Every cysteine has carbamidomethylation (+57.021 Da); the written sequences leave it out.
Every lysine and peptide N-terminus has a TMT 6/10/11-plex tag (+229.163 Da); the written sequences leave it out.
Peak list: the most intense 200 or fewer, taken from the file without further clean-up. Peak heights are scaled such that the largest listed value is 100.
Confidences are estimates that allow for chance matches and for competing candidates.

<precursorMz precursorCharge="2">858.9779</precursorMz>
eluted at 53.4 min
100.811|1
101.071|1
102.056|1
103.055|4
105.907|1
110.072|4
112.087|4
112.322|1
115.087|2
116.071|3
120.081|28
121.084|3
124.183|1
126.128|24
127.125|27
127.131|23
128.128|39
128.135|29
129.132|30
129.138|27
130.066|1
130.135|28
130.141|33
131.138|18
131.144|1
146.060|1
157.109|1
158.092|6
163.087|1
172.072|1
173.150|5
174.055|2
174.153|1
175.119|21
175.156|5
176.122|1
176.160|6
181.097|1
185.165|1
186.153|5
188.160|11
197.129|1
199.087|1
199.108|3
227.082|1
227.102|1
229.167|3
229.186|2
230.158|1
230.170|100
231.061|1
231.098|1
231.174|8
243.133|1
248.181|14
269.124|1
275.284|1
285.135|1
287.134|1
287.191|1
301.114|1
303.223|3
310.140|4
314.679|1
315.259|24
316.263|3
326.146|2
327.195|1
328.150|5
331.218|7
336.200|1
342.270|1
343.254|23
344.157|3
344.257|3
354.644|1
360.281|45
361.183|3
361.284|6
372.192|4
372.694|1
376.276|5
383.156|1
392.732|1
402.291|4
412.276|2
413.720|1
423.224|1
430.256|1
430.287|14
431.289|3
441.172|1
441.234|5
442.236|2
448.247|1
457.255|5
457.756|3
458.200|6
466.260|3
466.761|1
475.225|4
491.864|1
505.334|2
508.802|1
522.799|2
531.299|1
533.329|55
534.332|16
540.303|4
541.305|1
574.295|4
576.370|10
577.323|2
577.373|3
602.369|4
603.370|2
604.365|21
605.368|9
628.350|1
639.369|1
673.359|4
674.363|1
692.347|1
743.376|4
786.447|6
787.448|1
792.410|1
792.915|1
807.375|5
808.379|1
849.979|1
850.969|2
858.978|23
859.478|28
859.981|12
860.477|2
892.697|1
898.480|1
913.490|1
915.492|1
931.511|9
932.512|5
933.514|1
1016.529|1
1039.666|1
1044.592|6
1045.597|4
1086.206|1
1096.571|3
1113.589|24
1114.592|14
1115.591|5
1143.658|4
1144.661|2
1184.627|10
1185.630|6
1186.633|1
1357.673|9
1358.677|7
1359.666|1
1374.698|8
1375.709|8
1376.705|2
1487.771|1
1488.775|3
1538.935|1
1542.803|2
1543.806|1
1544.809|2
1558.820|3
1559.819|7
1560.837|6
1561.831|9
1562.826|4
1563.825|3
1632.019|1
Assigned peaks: {"175.119": "y1+", "361.183": "y3+", "475.225": "y4+", "574.295": "y5+", "673.359": "y6+", "786.447": "y7+", "915.492": "y8+", "1016.529": "y9+", "1113.589": "y10+", "1184.627": "y11+", "1374.698": "y12+", "343.254": "b1+", "533.329": "b2+", "604.365": "b3+", "931.511": "b6+", "1044.592": "b7+", "1143.658": "b8+", "157.109": "y1-H2O+", "158.092": "y1-NH3+", "287.134": "y2-NH3+", "344.157": "y3-NH3+", "458.200": "y4-NH3+", "1096.571": "y10-NH3+", "1357.673": "y12-NH3+", "913.490": "b6-H2O+", "315.259": "a1+", "505.334": "a2+", "576.370": "a3+", "849.979": "precursor-H2O++", "858.978": "precursor++", "172.072": "int NG", "181.097": "int PT-H2O", "199.108": "int PT", "231.098": "int TE", "243.133": "int EL", "301.114": "int NGE", "310.140": "int PTE-H2O", "328.150": "int PTE", "441.234": "int PTEL", "540.303": "int PTELV", "639.369": "int PTELVV", "102.056": "immonium E", "112.087": "immonium R-NH3", "230.170": "whole tag", "126.128": "reporter", "127.125": "reporter", "127.131": "reporter", "128.128": "reporter", "128.135": "reporter", "129.132": "reporter", "129.138": "reporter", "130.135": "reporter", "130.141": "reporter", "131.138": "reporter", "131.144": "reporter", "176.122": "y1+ isotope", "231.174": "whole tag isotope", "316.263": "a1+ isotope", "344.257": "b1+ isotope", "442.236": "int PTEL isotope", "534.332": "b2+ isotope", "541.305": "int PTELV isotope", "577.373": "a3+ isotope", "605.368": "b3+ isotope", "674.363": "y6+ isotope", "787.448": "y7+ isotope", "859.478": "precursor++ isotope", "859.981": "precursor++ 2nd isotope", "860.477": "precursor++ 3rd isotope", "932.512": "b6+ isotope", "933.514": "b6+ 2nd isotope", "1045.597": "b7+ isotope", "1114.592": "y10+ isotope", "1115.591": "y10+ 2nd isotope", "1144.661": "b8+ isotope", "1185.630": "y11+ isotope", "1186.633": "y11+ 2nd isotope", "1358.677": "y12-NH3+ isotope", "1375.709": "y12+ isotope", "1376.705": "y12+ 2nd isotope"}
Leading candidate: LW[Trp->Kynurenin]APTELVVNGER
ID confidence: 90%
Elemental formula: C74[13C]4H126N19[15N]O23; Theoretical neutral mass: 1715.9409 Da; Share of listed intensity explained: 73%; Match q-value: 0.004; Precursor neutral mass: 1715.941 Da

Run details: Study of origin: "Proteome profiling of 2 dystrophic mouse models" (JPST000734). Taxon: Mus musculus. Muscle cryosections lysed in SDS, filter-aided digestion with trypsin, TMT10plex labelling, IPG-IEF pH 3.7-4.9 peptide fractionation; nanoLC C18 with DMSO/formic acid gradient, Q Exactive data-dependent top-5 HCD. Experimental condition: strain: C57BL/6 background; material: tibialis anterior muscle; health: mixed: healthy and Duchenne muscular dystrophy models; multiplexed genotypes: wild type, mdx, mdx52 (3 mice each); fraction: IEF fraction 52. Cleavage enzyme: trypsin. Fragmentation: HCD; instrument: Q Exactive.